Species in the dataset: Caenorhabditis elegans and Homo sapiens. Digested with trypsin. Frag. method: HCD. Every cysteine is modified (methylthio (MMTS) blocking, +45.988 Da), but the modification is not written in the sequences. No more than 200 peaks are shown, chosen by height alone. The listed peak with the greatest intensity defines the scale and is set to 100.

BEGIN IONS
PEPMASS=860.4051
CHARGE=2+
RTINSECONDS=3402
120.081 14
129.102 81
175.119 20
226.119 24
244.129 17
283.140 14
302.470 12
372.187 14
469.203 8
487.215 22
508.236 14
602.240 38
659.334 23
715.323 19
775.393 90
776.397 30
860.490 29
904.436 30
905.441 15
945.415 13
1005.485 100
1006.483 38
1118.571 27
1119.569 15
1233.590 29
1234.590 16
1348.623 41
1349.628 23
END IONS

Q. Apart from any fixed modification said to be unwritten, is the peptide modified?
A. No reportable modification.

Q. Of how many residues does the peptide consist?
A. 16 residues.

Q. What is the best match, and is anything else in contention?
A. AGDKDDITEPAVCALR, secure, 99%

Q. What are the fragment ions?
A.
- y9, 1005.49
- y7, 775.39
- y12, 1348.62
- y9 iso1, 1006.48
- b6, 602.24
- y8, 904.44
- y7 iso1, 776.40
- y11, 1233.59
- y10, 1118.57
- y12 iso1, 1349.63
- b5, 487.22
- y1, 175.12
- b7, 715.32
- internal DK, 244.13
- y11 iso1, 1234.59
- y8 iso1, 905.44
- y10 iso1, 1119.57
- y4, 508.24
- b4, 372.19
- b9, 945.42
- b5-H2O, 469.20

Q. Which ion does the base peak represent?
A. The ion at m/z 1005.485 is y9, corresponding to the last 9 residues (TEPAVCALR), charge 1+.